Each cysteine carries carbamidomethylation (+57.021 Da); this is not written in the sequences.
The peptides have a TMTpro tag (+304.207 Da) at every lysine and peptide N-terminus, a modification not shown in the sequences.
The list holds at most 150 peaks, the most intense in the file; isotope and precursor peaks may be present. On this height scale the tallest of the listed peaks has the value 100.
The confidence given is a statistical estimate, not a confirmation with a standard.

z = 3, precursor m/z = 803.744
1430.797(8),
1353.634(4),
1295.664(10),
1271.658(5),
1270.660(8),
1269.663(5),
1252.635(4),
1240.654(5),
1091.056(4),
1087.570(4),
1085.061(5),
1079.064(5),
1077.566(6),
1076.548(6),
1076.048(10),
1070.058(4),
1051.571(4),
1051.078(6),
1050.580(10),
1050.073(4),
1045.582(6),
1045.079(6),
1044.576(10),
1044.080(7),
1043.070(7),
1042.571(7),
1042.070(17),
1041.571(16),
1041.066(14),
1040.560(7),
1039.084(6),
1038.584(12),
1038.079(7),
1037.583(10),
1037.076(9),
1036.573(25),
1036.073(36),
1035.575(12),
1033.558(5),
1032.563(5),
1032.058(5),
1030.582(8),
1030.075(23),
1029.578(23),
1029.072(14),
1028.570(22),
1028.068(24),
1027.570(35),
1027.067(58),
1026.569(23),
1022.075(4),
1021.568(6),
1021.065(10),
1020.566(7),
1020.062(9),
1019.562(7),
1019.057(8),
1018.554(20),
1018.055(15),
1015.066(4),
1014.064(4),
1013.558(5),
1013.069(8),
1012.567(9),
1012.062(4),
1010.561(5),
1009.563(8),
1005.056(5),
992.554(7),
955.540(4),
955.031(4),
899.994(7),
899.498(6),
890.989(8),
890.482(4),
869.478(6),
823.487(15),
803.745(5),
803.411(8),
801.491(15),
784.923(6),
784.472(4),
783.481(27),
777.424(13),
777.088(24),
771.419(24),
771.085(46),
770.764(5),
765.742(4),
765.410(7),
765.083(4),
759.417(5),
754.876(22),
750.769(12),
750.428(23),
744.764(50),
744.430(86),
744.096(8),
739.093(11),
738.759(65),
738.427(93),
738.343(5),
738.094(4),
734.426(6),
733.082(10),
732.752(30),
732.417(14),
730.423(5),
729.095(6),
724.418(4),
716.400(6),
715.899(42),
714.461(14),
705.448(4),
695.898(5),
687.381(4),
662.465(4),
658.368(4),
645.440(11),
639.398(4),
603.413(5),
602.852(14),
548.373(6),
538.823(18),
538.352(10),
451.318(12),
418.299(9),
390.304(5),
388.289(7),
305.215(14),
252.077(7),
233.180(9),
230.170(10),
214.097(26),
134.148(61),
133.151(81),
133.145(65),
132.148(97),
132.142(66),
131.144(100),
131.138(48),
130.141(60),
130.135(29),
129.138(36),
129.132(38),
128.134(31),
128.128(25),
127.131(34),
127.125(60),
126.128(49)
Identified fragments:
451.318	y1
538.352	y2
639.398	y3
823.487	y5
538.823	y7++
602.852	y8++
1430.797	y10
715.899	y10++
418.299	b1
645.440	b3
658.368	y9-H2O++
714.461	b4-H3PO4
390.304	a1
771.085	precursor-H3PO4+++
803.745	precursor+++
305.215	intact tag
126.128	reporter
127.125	reporter
127.131	reporter
128.128	reporter
128.134	reporter
129.132	reporter
129.138	reporter
130.135	reporter
130.141	reporter
131.138	reporter
131.144	reporter
132.142	reporter
132.148	reporter
133.145	reporter
133.151	reporter
134.148	reporter
716.400	y10++ 13C
771.419	precursor-H3PO4+++ 13C
Best candidate: LARS[+79.9663]S[+79.9663]PEQPRPSTSK 99%
Monoisotopic mass: 2408.2111 Da | Share of listed intensity explained: 45% | Organism: Homo sapiens | Neutral mass: 2408.210 Da

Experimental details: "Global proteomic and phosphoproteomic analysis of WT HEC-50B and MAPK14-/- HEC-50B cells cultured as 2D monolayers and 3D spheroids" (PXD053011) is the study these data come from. The sample material stems from Homo sapiens. The sample: strain: HEC-50B; material: cells; time: 12 days culture; extract: phosphopeptides (Fe-NTA enrichment); mixed conditions: wild type and MAPK14 knockout, 2D monolayer and 3D spheroid; fraction: 4. Proteins were subjected to digestion with trypsin. Fragment spectra were generated by HCD and measured on Orbitrap Exploris 480.